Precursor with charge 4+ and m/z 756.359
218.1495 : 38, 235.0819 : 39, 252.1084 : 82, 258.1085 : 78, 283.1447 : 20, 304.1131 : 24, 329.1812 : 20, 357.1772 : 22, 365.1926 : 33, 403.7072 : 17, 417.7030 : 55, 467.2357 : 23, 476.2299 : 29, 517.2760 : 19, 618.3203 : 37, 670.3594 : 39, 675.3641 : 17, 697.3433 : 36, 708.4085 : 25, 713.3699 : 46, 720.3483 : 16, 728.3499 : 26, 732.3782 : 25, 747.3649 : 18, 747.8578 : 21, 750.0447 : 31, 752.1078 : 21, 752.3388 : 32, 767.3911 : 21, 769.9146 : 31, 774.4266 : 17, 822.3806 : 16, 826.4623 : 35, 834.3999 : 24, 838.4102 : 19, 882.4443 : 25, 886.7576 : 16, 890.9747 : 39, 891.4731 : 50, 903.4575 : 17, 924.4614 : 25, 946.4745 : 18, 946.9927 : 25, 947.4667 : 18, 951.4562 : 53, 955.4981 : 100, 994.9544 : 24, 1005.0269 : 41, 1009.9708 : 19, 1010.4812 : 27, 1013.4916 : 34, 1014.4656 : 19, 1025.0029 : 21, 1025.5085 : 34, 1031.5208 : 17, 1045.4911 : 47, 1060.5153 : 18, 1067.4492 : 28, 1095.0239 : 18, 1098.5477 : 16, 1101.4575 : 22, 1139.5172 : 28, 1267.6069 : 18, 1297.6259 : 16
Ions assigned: y_6 at 767.3911, y_8 +QD at 1010.4812, y_9 +E at 1139.5172, y_10 +K at 1267.6069, y_16²⁺ at 1009.9708, y_17²⁺ +A at 1045.4911, y_18²⁺ +V at 1095.0239, y_22³⁺ at 886.7576, b_2 +NH at 252.1084, b_3 +I at 365.1926, b_6 +FGQ at 697.3433, b_7 +H at 834.3999, b_7²⁺ at 417.7030, b_8²⁺ +V at 467.2357, y_17-CH4SO²⁺ at 1013.4916, b_2-NH3 at 235.0819, p-NH3⁴⁺ at 752.1078
Plausible peptides:
* NHIFGQHVANFM(+15.99)TELKEQDEEAYKK: 90%
Modifications: oxidation on M12
Calculated mass: 3021.4291 Da
Backbone bonds with an ion: 10 of 24
Precursor neutral mass: 3021.407 Da
Likely also present: AGEVEELIKEHEQVKAEEAK [z=3] - y_2 at 218.1495, b_3 at 258.1085, b_4 at 357.1772, y_6 at 675.3641, b_7 at 728.3499

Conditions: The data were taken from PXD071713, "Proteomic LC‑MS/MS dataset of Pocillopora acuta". The sample under study is from Pocillopora acuta. Sample conditions: material: whole larvae (pool of 10); time: stage 4 settler. The protease used was trypsin. Instrument: Q Exactive HF, HCD.